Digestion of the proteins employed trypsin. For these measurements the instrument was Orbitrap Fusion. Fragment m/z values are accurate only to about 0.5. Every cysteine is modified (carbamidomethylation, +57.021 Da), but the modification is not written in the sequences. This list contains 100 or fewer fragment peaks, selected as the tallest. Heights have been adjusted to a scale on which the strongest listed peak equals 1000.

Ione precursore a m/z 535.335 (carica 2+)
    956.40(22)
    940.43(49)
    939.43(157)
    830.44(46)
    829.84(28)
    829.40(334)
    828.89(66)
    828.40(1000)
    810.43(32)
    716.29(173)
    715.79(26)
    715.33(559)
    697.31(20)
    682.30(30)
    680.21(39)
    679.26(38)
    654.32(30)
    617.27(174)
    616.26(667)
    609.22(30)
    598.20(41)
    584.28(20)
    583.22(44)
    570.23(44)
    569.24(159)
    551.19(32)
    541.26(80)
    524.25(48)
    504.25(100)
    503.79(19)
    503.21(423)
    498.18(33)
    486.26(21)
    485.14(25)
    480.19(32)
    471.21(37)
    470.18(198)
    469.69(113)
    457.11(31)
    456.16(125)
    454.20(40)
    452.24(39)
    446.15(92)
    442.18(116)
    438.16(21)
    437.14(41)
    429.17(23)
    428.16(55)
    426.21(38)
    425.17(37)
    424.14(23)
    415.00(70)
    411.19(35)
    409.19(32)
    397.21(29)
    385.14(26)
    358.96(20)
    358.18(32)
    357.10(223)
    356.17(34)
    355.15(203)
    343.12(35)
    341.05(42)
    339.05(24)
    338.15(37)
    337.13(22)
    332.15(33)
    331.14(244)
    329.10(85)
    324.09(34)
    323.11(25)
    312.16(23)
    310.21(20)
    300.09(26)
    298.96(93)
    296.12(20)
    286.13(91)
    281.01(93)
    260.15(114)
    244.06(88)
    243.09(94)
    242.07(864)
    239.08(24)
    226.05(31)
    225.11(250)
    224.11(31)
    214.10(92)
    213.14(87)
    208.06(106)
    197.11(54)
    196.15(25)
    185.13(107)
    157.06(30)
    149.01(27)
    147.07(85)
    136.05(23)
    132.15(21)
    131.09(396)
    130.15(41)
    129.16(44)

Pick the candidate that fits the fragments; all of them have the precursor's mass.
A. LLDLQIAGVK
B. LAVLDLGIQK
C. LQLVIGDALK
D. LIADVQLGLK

C

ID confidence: 0.99
Interpreted peaks: 147.07 [y(1)]; 214.10 [a(2)]; 224.11 [b(2)-H2O]; 225.11 [b(2)-NH3]; 242.07 [b(2)]; 260.15 [y(2)]; 331.14 [y(3)]; 337.13 [b(3)-H2O]; 338.15 [b(3)-NH3]; 355.15 [b(3)]; 356.17 [b(3) isotope]; 426.21 [a(4)]; 428.16 [y(4)-H2O]; 437.14 [b(4)-NH3]; 446.15 [y(4)]; 454.20 [b(4)]; 469.69 [y(9)-H2O^2]; 485.14 [y(5)-H2O]; 503.21 [y(5)]; 616.26 [y(6)]; 617.27 [y(6) isotope]; 697.31 [y(7)-H2O]; 715.33 [y(7)]; 828.40 [y(8)]; 939.43 [y(9)-NH3]; 940.43 [y(9)-NH3 isotope]; 956.40 [y(9)]